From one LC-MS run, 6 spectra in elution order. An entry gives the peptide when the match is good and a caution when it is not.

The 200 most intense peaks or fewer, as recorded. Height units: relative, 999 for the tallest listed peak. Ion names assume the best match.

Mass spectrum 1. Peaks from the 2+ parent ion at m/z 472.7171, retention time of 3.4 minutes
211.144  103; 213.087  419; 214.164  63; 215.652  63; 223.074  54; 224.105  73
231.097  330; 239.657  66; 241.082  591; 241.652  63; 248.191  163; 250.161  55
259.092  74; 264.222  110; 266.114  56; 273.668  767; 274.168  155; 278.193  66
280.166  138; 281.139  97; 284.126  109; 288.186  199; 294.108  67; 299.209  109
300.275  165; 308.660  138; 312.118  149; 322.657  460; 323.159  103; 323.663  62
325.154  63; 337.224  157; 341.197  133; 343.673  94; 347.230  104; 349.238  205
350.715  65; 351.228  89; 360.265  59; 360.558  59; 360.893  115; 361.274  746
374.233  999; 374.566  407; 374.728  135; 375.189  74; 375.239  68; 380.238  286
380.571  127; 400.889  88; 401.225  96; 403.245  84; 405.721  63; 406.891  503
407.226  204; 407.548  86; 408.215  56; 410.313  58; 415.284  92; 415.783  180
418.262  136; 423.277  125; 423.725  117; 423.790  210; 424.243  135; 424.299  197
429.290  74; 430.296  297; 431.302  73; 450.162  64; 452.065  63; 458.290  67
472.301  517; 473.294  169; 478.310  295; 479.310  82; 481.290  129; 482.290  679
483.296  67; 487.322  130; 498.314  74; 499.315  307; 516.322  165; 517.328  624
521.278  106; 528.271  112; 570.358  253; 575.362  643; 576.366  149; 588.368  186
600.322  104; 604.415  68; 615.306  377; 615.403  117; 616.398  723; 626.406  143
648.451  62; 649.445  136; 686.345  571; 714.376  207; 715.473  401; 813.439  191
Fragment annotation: y4-H3PO4²⁺ (215.652) | a2 (231.097) | b2-H2O (241.082) | b2 (259.092) | y2 (264.222) | b3-H2O (312.118) | y6²⁺ (343.673) | y3 (361.274) | precursor-H3PO4²⁺ (423.725) | y4-H3PO4 (430.296) | y4-H3PO4 13C (431.302) | y5-H3PO4 (517.328) | y4 (528.271) | y6-H3PO4 (588.368) | y5 (615.306) | y6 (686.345)
Interpretation: EEASS(ph)PLK(+4)
Confidence in the match: high, 99%
Other contenders: none
Share of listed intensity explained: 23%; Measured neutral mass: 943.420 Da

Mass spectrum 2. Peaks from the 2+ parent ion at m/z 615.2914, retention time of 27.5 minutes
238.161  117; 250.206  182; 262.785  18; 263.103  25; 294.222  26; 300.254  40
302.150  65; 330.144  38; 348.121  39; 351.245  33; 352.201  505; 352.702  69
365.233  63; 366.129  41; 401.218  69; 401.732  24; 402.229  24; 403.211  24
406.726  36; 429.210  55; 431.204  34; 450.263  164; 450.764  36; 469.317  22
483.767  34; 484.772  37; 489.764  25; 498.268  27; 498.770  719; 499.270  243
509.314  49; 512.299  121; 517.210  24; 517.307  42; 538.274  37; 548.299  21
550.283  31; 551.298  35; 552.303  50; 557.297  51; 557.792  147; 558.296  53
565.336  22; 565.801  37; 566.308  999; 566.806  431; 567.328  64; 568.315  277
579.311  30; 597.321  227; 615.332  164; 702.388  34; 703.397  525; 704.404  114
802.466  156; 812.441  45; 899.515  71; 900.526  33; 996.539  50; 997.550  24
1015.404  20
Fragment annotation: y2 (294.222) | b3-H3PO4 (330.144) | y6²⁺ (352.201) | y6²⁺ 13C (352.702) | y7²⁺ (401.732) | b4-H3PO4 (429.210) | y8²⁺ (450.263) | y8²⁺ 13C (450.764) | y9-H3PO4²⁺ (484.772) | y4 (509.314) | precursor-H3PO4²⁺ (566.308) | precursor-H3PO4²⁺ 13C (566.806) | y6 (703.397) | y6 13C (704.404) | y7 (802.466) | y8 (899.515)
Interpretation: YS(ph)PVHGSQLR(+6)
Confidence in the match: fairly high, 95%
Other contenders: none
Share of listed intensity explained: 48%; Measured neutral mass: 1228.568 Da

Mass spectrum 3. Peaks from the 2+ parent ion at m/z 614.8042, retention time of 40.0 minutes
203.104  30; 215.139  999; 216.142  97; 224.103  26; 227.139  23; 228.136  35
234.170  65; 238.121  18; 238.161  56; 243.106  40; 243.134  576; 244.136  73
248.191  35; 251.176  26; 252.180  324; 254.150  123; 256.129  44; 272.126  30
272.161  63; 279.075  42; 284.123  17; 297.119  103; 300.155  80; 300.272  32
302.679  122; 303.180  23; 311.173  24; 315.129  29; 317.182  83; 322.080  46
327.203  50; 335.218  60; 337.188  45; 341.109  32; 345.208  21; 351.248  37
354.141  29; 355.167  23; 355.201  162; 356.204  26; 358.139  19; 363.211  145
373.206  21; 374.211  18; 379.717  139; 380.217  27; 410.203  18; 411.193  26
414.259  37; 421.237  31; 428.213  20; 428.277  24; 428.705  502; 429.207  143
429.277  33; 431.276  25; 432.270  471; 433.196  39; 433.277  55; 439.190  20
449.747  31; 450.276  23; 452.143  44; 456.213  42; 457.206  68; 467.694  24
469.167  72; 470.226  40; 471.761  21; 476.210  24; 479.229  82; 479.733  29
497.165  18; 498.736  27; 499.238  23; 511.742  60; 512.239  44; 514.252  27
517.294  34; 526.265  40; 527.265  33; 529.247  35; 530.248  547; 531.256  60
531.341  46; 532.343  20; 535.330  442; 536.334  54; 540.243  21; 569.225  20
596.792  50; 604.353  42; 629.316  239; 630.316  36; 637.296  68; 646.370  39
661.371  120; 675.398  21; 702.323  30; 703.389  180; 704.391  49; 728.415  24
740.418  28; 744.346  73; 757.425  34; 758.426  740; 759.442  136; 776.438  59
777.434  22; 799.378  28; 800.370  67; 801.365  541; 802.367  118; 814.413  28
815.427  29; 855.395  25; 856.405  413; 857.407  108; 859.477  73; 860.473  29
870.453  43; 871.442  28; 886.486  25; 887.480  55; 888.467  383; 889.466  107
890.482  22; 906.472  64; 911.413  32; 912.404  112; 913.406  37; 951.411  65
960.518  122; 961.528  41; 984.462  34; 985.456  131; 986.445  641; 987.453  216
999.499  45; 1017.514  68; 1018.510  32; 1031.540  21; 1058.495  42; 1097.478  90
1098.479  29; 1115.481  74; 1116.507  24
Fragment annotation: internal TPG-H2O (238.121) | y2 (238.161) | b3-H2O (254.150) | internal TPG (256.129) | b3 (272.161) | internal TTP (300.155) | y6-H3PO4²⁺ (302.679) | y6-H3PO4²⁺ 13C (303.180) | internal PGS(ph) (322.080) | y3 (351.248) | b4-H2O (355.201) | b4-H2O 13C (356.204) | b4 (373.206) | y8-H3PO4²⁺ (379.717) | y8-H3PO4²⁺ 13C (380.217) | y8²⁺ (428.705) | y8²⁺ 13C (429.207) | y9-H2O²⁺ (470.226) | y9²⁺ (479.229) | y9²⁺ 13C (479.733) | y5 (535.330) | y5 13C (536.334) | y6-H3PO4 (604.353) | y7-H3PO4 (661.371) | y6 (702.323) | y8-H3PO4 (758.426) | y8 (856.405) | y8 13C (857.407) | y9-H3PO4 (859.477) | y9-H3PO4 13C (860.473) | y10-H3PO4 (960.518) | y10-H3PO4 13C (961.528) | y10 (1058.495)
Interpretation: VATTPGS(ph)PSLGR(+6)
Confidence in the match: high, 99%
Other contenders: none
Share of listed intensity explained: 30%; Measured neutral mass: 1227.594 Da

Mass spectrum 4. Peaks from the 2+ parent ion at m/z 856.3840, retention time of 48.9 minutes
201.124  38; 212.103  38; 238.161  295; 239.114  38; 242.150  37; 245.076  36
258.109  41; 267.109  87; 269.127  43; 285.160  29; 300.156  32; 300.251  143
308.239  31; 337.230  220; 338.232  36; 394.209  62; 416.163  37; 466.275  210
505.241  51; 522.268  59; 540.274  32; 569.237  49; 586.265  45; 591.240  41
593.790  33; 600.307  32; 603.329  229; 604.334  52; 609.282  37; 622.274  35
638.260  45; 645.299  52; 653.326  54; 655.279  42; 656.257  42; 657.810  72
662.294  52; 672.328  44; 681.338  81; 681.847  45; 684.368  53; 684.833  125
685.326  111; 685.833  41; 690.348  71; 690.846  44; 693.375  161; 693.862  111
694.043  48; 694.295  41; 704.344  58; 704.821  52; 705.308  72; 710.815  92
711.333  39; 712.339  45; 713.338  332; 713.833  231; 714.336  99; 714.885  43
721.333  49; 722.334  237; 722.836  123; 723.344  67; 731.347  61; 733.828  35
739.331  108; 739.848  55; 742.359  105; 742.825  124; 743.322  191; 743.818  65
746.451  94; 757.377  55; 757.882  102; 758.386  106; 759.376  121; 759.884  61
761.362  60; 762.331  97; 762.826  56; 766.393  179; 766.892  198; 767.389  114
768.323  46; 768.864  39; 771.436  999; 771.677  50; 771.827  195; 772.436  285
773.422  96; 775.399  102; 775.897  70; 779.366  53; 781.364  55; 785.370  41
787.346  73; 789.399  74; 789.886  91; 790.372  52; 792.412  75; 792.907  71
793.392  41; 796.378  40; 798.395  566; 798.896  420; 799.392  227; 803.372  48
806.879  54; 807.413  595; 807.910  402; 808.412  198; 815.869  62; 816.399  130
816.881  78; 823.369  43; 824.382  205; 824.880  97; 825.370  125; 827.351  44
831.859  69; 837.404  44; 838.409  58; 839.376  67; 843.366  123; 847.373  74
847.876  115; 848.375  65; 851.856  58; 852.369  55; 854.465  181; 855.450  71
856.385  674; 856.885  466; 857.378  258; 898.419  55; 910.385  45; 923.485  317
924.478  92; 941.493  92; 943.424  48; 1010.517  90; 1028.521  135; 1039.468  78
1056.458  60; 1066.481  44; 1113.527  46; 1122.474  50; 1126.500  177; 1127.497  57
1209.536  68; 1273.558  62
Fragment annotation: y2 (238.161) | internal GPN (269.127) | y3 (337.230) | y3 13C (338.232) | internal GPNM(ox) (416.163) | y4 (466.275) | b6-CH4SO (522.268) | b6-NH3 (569.237) | b6 (586.265) | y5 (603.329) | y5 13C (604.334) | y12-H3PO4²⁺ (645.299) | b7-H2O (655.279) | y12-CH4SO²⁺ (662.294) | y12²⁺ (694.295) | y13-CH4SO²⁺ (710.815) | y14-H3PO4²⁺ (722.334) | y14-H3PO4²⁺ 13C (722.836) | y14-H3PO4²⁺ 13C2 (723.344) | y13-H2O²⁺ (733.828) | y13²⁺ (742.825) | y13²⁺ 13C (743.322) | y13²⁺ 13C2 (743.818) | y14-H2O²⁺ (762.331) | y14-H2O²⁺ 13C (762.826) | y7 (771.436) | y7 13C (772.436) | precursor-CH4SO²⁺ (824.382) | precursor-CH4SO²⁺ 13C (824.880) | b9-H3PO4 (843.366) | precursor-H2O²⁺ (847.373) | precursor-NH3²⁺ (847.876) | precursor-NH3²⁺ 13C (848.375) | y8-H3PO4 (854.465) | precursor²⁺ (856.385) | precursor²⁺ 13C (856.885) | y9-H3PO4 (941.493) | y10-H3PO4 (1028.521) | y9 (1039.468) | y10 (1126.500) | y10 13C (1127.497) | y11-CH4SO (1209.536) | y11 (1273.558)
Interpretation: GLGPNM(ox)SST(ph)PAHEVGR(+6)
Confidence in the match: fairly high, 95%
Other contenders: none
Share of listed intensity explained: 39%; Measured neutral mass: 1710.753 Da

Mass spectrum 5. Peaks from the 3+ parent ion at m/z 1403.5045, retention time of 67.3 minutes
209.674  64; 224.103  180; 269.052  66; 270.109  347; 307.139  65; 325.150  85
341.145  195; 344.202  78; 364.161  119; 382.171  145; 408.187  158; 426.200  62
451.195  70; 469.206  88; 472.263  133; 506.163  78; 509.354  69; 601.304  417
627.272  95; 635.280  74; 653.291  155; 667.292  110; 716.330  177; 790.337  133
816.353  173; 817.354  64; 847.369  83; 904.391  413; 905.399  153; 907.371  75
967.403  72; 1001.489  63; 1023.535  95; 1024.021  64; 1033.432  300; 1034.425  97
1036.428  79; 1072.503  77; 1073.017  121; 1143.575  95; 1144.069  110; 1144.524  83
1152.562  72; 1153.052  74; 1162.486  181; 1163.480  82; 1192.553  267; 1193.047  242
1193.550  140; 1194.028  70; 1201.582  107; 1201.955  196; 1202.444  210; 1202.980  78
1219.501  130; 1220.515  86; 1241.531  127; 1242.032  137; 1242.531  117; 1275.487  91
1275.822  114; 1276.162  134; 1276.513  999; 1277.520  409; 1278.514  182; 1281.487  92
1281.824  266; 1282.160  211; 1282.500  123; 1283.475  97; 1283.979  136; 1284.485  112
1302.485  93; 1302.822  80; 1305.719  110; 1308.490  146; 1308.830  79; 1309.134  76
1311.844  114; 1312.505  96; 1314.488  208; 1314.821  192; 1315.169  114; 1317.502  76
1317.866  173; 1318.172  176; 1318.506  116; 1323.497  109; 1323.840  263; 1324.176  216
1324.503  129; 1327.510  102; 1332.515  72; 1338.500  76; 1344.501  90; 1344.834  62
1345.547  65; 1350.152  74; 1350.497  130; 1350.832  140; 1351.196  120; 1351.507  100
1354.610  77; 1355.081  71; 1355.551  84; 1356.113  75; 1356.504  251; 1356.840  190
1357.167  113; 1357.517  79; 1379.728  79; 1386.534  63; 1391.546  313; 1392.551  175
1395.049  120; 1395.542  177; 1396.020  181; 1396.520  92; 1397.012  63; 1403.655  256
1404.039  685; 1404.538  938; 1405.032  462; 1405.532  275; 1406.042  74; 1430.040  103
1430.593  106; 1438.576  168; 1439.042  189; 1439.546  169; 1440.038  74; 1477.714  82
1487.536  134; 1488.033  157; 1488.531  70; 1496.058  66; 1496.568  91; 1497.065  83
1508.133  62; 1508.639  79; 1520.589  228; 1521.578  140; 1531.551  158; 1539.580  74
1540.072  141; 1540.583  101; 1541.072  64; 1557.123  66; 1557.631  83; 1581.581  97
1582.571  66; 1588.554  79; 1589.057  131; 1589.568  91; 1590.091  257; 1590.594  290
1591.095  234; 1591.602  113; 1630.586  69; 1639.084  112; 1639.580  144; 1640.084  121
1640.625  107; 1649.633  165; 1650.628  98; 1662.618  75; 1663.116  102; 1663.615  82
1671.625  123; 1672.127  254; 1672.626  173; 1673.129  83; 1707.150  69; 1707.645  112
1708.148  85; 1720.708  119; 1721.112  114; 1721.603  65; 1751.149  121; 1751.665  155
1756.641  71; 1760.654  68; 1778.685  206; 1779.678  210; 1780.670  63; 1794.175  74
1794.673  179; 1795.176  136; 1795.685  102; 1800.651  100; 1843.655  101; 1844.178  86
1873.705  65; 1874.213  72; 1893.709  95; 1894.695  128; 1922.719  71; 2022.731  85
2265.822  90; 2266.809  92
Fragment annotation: b2 (269.052) | b4-H3PO4 (325.150) | y2 (344.202) | b5-H3PO4 (426.200) | y3 (472.263) | b5-H2O (506.163) | y4 (601.304) | y5 (716.330) | y6 (847.369) | y7 (904.391) | y7 13C (905.399) | y8 (1033.432) | y9 (1162.486) | y9 13C (1163.480) | y20²⁺ (1201.955) | y10 (1219.501) | y10 13C (1220.515) | y11 (1276.513) | y11 13C (1277.520) | y11 13C2 (1278.514) | y21²⁺ (1283.475) | y21²⁺ 13C (1283.979) | y21²⁺ 13C2 (1284.485) | y12 (1391.546) | y12 13C (1392.551) | y24-H2O²⁺ (1395.049) | y24-H2O²⁺ 13C (1395.542) | y25²⁺ (1487.536) | y25²⁺ 13C (1488.033) | y25²⁺ 13C2 (1488.531) | y26-H3PO4²⁺ (1496.058) | y26-H3PO4²⁺ 13C (1496.568) | y26-H3PO4²⁺ 13C2 (1497.065) | y13 (1520.589) | y27-H3PO4²⁺ (1539.580) | y27-H3PO4²⁺ 13C (1540.072) | y27-H3PO4²⁺ 13C2 (1540.583) | y27-H3PO4²⁺ 13C3 (1541.072) | b29²⁺ (1588.554) | b29²⁺ 13C (1589.057) | b29²⁺ 13C2 (1589.568) | y28-H3PO4²⁺ (1590.091) | y28-H3PO4²⁺ 13C (1590.594) | y28-H3PO4²⁺ 13C2 (1591.095) | y28-H3PO4²⁺ 13C3 (1591.602) | y28-NH3²⁺ (1630.586) | y28²⁺ (1639.084) | y28²⁺ 13C (1639.580) | y28²⁺ 13C2 (1640.084) | y14 (1649.633) | y14 13C (1650.628) | y29-H3PO4²⁺ (1671.625) | y29-H3PO4²⁺ 13C (1672.127) | y29-H3PO4²⁺ 13C2 (1672.626) | y29-H3PO4²⁺ 13C3 (1673.129) | y30-H3PO4²⁺ (1707.150) | y30-H3PO4²⁺ 13C (1707.645) | y30-H3PO4²⁺ 13C2 (1708.148) | y15-H2O (1760.654) | y15 (1778.685) | y15 13C (1779.678) | y15 13C2 (1780.670) | y32-H3PO4²⁺ (1794.175) | y32-H3PO4²⁺ 13C (1794.673) | y32-H3PO4²⁺ 13C2 (1795.176) | y32-H3PO4²⁺ 13C3 (1795.685) | y16 (1893.709) | y17 (2022.731) | y19 (2265.822) | y19 13C (2266.809)
Interpretation: TS(ph)PGTSSAYTSDS(ph)PGSYHNEEDEEEDGGEEGMDEQYR(+6)
Confidence in the match: low, 60%
Other contenders: TS(ph)PGTSSAYTSDSPGS(ph)YHNEEDEEEDGGEEGMDEQYR(+6) [very low, 25%]
Measured neutral mass: 4207.492 Da

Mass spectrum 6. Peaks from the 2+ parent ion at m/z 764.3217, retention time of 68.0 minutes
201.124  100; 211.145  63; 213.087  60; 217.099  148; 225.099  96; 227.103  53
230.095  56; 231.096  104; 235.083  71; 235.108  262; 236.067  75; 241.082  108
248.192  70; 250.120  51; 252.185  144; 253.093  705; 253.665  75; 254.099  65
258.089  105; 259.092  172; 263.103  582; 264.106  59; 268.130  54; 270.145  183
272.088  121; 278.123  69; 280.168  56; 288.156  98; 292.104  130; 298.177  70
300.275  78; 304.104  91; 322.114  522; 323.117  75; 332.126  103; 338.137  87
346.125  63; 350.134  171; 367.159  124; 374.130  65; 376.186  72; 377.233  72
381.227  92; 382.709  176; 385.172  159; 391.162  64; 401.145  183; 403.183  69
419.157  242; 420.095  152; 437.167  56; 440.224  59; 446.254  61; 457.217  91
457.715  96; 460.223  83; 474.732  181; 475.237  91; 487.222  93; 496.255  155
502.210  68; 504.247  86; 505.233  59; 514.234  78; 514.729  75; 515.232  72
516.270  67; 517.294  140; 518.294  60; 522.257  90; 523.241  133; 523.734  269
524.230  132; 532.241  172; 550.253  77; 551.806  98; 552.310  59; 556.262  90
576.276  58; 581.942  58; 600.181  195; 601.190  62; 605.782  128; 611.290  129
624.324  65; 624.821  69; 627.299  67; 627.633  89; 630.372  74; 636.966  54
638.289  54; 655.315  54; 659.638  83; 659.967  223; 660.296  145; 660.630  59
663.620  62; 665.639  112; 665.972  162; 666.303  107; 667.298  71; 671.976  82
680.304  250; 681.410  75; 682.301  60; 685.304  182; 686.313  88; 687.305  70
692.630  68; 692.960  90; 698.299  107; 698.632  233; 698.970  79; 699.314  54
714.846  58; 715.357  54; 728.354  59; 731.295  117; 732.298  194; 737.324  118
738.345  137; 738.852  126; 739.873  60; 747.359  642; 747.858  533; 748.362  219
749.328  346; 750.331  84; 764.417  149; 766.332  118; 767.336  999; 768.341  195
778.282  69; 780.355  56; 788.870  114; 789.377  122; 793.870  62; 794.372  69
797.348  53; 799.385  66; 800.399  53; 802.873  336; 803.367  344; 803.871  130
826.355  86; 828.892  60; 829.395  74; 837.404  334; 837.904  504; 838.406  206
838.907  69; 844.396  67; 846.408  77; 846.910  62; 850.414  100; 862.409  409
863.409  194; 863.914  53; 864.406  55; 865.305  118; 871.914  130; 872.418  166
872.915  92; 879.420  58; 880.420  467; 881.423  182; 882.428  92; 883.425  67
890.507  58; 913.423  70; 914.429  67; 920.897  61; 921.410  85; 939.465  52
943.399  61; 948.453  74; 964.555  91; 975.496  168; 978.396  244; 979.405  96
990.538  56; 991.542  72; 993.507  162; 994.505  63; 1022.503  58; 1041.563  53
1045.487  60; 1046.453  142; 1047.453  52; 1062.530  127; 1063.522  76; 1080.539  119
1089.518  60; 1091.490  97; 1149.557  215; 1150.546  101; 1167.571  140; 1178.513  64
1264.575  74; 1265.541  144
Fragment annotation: a2 (235.108) | y2 (252.185) | b2 (263.103) | b2 13C (264.106) | internal SSL-H2O (270.145) | internal SSL (288.156) | b3-H2O (332.126) | internal DET (346.125) | b3 (350.134) | y3 (381.227) | internal DSSL (403.183) | b4-H2O (419.157) | b4 (437.167) | y4 (496.255) | a5 (522.257) | b5-H2O (532.241) | b5 (550.253) | y5 (611.290) | y6-H3PO4 (680.304) | y7-H3PO4 (767.336) | y7-H3PO4 13C (768.341) | y6 (778.282) | y7 (865.305) | y8-H3PO4 (880.420) | y8-H3PO4 13C (881.423) | y8-H3PO4 13C2 (882.428) | y8-H3PO4 13C3 (883.425) | y8 (978.396) | y8 13C (979.405) | y9-H3PO4 (993.507) | y9-H3PO4 13C (994.505) | y10-H3PO4 (1080.539) | y9 (1091.490) | y11-H3PO4 (1167.571) | y10 (1178.513) | y11 (1265.541)
Interpretation: FDSSLLSS(ph)DDETK(+4)
Confidence in the match: fairly high, 90%
Other contenders: FDSSLLS(ph)SDDETK(+4) [very low, 10%]
Share of listed intensity explained: 25%; Measured neutral mass: 1526.629 Da

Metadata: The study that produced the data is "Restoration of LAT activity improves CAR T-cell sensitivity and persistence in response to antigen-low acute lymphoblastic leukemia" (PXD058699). Sample source (organism): Homo sapiens. Experimental condition: strain: Jurkat (CD22BBz CAR clone) co-incubated with NALM6; material: cells; time: 15 min co-incubation; extract: phosphopeptides (TiO2 and Fe-NTA enrichment); fraction: high pH fraction 5. Proteolytic enzyme: trypsin. For these measurements the instrument was Q Exactive HF-X and fragmentation was done by HCD.